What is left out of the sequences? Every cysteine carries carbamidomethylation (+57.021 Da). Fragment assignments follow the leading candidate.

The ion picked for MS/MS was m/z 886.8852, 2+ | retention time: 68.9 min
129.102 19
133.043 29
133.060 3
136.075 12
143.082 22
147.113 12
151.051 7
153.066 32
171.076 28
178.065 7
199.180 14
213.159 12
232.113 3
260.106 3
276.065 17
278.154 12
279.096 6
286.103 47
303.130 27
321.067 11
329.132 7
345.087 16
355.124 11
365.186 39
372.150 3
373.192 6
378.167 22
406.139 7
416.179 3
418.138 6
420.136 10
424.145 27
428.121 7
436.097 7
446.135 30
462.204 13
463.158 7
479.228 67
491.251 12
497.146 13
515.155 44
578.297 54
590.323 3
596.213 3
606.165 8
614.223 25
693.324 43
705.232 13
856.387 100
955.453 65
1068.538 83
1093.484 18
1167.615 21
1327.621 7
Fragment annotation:
- 147.113: y1 +K
- 278.154: y2 +M
- 365.186: y3 +S
- 479.228: y4 +N
- 578.297: y5 +V
- 693.324: y6 +D
- 856.387: y7 +Y
- 955.453: y8 +V
- 1068.538: y9 +L
- 1167.615: y10 +V
- 171.076: b2 +(+42.01)-GA
- 286.103: b3 +D
- 446.135: b4 +C
- 606.165: b5 +C
- 705.232: b6 +V
- 129.102: y1-H2O
- 462.204: y4-NH3
- 153.066: b2-H2O
- 428.121: b4-H2O
- 143.082: a2
- 418.138: a4
- 213.159: internal-VL
- 232.113: internal-CV-CO
- 260.106: internal-CV
- 276.065: internal-DC
- 279.096: internal-YD
- 321.067: internal-CC
- 373.192: internal-CVL
- 378.167: internal-VYD
- 416.179: internal-DVNS
- 420.136: internal-CCV
- 436.097: internal-DCC
- 491.251: internal-LVYD
- 133.043: imm. C(cam)
- 136.075: imm. Y
Plausible peptides:
- (+42.01)-GADCCVLVYDVNSMK (strong)
Mods: acetylation on the N-terminus | Monoisotopic mass: 1771.7579 Da | Precursor mass error: -1.2 ppm | Matched intensity: 78% | Cleavages seen: 13 of 14 | Protein: Ras-related protein RABG3f (RABG3F, Q9LS94) | Residues: 80-94 | Neutral mass: 1771.756 Da

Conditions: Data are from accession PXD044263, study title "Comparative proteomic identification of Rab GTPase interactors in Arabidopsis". The sample was sourced from Arabidopsis thaliana. Sample details: strain: Col-0; material: roots; treatment: naphthyl acetic acid; dose: 5 µM; time: 3 days after treatment (17 days growth); medium: 0.3x Murashige and Skoog, 1% sucrose, liquid; extract: anti-GFP co-immunoprecipitation of crosslinked microsomes. Protease for the digest: trypsin. MS used: Q Exactive.